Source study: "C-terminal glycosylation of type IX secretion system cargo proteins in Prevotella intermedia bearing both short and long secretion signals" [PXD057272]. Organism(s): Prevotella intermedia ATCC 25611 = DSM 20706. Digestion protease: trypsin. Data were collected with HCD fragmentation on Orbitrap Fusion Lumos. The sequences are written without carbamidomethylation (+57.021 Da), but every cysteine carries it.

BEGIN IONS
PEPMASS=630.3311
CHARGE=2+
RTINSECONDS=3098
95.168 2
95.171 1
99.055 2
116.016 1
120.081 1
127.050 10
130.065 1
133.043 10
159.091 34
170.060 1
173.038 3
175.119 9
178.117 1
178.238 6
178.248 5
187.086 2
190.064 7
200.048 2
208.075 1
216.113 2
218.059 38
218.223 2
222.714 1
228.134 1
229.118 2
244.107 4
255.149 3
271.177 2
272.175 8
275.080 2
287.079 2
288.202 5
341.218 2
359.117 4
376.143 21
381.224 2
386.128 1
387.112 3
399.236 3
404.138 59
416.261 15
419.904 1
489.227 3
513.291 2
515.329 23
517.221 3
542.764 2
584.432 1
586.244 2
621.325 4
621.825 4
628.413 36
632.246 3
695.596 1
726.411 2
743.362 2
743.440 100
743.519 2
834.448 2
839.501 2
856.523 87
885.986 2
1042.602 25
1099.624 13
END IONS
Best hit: CGWIDLVQLR - 0.99
Modifications: only the fixed ones; Molecular formula: C56H90N16O15S; Calculated mass: 1258.6492 Da; Mass error: -1.3 ppm; Intensity explained: 87%; Cleavages seen: 9 of 9; Organism: Prevotella intermedia; Neutral mass: 1258.648 Da
Fragment assignments:
y6+: 743.440
y7+: 856.523
b3+: 404.138
b2+: 218.059
y5+: 628.413
imm(W): 159.091
y8+: 1042.602
y4+: 515.329
a3+: 376.143
y3+: 416.261
y9+: 1099.624
a1+: 133.043
y1+: 175.119
a2+: 190.064
y2+: 288.202
prec-H2O++ isotope: 621.825
prec-H2O++: 621.325
GW internal: 244.107
a4+: 489.227
b5+: 632.246
y3-NH3+: 399.236
b4+: 517.221
b2-H2O+: 200.048
GW-CO internal: 216.113
y2-NH3+: 271.177
ID internal: 229.118
y8-NH3++: 513.291
y7-NH3+: 839.501
y6-NH3+: 726.411
LVQ internal: 341.218
b3-H2O+: 386.128
VQ internal: 228.134